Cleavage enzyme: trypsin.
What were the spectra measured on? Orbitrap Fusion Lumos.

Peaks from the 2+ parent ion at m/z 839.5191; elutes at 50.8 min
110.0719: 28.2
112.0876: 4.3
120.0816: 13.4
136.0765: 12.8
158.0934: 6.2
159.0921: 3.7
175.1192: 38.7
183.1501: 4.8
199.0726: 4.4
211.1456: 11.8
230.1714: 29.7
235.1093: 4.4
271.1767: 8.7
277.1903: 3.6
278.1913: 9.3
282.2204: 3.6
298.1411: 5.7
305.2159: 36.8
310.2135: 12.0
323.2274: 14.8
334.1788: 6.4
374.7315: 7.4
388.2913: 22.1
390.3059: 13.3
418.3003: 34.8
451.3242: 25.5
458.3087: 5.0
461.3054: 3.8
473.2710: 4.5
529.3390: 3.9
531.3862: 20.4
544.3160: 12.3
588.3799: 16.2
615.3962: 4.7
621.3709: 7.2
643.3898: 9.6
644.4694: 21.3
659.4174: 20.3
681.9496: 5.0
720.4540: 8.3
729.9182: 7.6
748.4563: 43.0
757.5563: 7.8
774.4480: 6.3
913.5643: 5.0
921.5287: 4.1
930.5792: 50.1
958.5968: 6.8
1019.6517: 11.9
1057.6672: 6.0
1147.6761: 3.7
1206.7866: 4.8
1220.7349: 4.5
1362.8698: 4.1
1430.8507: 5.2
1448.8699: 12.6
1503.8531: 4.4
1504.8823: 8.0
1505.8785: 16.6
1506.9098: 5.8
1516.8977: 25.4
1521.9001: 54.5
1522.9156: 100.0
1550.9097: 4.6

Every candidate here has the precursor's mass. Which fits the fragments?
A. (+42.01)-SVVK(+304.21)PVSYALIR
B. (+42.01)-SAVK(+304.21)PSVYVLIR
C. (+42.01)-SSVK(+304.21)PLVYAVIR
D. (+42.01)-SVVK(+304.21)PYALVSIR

C, sequence (+42.01)-SSVK(+304.21)PLVYAVIR. b and y ions that find a matching peak: 1 for A, 1 for B, 12 for C and 1 for D.

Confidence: firm, 99%
Peak annotations:
175.1192 y1
458.3087 y4
621.3709 y5
720.4540 y6
930.5792 y8
1362.8698 y9
681.9496 y9++
748.4563 b4
958.5968 b6
1057.6672 b7
529.3390 b7++
1220.7349 b8
158.0934 y1-NH3
271.1767 y2-NH3
913.5643 y8-NH3
199.0726 b2-H2O
298.1411 b3-H2O
310.2135 PLV internal
334.1788 VYA internal
544.3160 PLVYA internal
643.3898 PLVYAV internal
112.0876 imm R-NH3
136.0765 imm Y
305.2159 tag ion